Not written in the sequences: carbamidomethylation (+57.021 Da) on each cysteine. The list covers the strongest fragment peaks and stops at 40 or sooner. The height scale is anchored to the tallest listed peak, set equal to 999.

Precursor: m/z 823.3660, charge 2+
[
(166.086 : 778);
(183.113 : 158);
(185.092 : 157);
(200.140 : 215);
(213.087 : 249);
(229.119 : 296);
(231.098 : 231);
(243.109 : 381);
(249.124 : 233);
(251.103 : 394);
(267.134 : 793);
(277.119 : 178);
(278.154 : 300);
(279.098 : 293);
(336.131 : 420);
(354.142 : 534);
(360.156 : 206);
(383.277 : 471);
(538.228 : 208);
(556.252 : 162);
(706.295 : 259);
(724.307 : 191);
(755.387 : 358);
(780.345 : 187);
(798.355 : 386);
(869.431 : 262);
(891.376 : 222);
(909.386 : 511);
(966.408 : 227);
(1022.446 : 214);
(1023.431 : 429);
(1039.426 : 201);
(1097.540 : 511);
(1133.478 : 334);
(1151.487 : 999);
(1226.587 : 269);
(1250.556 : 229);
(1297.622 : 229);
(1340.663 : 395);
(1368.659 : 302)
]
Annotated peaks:
166.09	y1
267.13	y2
354.14	b3
538.23	b5
724.31	b6
909.39	b8
966.41	b9
1023.43	b10
1151.49	b11
1250.56	b12
249.12	y2-H2O
336.13	b3-H2O
706.30	b6-H2O
891.38	b8-H2O
1133.48	b11-H2O
185.09	int. PS
213.09	int. ET-H2O
229.12	int. VE
231.10	int. ET
243.11	int. GQG
556.25	int. PSWGQ
Proposed peptide: ESHPSWGQGGQVETF
Match confidence: high
Molecular formula: C72H100N20O25; Calculated monoisotopic mass: 1644.7168 Da; Mass error: +0.4 ppm; Explained intensity: 59%; Bond coverage: 10 of 14; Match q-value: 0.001; Taxon: Caenorhabditis elegans; Observed mass: 1644.717 Da; Peptide ends: one end was not made by the enzyme; Order not shown by the fragments: E1-H3, P4-S5, G7-Q8

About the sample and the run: The sample material stems from Caenorhabditis elegans. Experimental condition: strain: syp-4::ha(ie29); gfp::cosa-1(meIs8); genotype: HA-tagged SYP-4, GFP-tagged COSA-1; material: meiotic nuclei from germline; time: young adult (48 hours after L1); medium: peptone-enriched nematode growth medium with E. coli OP50; treatment: bait: anti-HA antibody (SYP-4::HA); extract: anti-HA immunoprecipitation, in-gel digestion. Proteolytic enzyme: chymotrypsin.